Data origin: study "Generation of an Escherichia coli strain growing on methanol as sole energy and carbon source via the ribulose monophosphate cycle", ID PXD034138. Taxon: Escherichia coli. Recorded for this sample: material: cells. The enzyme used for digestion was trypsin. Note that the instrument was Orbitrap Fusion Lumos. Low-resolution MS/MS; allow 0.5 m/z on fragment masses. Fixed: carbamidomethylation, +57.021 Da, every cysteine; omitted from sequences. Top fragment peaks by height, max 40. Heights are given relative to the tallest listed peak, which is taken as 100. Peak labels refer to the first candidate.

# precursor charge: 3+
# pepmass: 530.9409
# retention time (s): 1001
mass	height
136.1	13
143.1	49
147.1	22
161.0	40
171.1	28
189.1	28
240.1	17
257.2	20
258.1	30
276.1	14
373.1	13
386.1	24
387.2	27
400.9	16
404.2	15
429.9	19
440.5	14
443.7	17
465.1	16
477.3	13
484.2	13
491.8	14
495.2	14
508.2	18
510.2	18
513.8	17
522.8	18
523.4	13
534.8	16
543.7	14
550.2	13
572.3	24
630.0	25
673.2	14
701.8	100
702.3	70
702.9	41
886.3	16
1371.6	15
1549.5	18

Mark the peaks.
147.1 = y1, 161.0 = a2, 171.1 = b2-18, 189.1 = b2, 258.1 = y2-18, 276.1 = y2, 386.1 = y3-18, 387.2 = y3-17 or y6^2, 400.9 = b8-18^2, 404.2 = y3, 513.8 = y8-18^2, 522.8 = y8^2, 572.3 = y9^2, 630.0 = y10^2, 673.2 = y11^2, 701.8 = y12^2

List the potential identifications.
STGSDVDRQKLQEK (0.99)

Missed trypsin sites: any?
Cleavage was missed after R8 and K10, for a total of 2.

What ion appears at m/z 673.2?
Identity of m/z 673.2: y11^2 - the last 11 residues (SDVDRQKLQEK), charge 2+.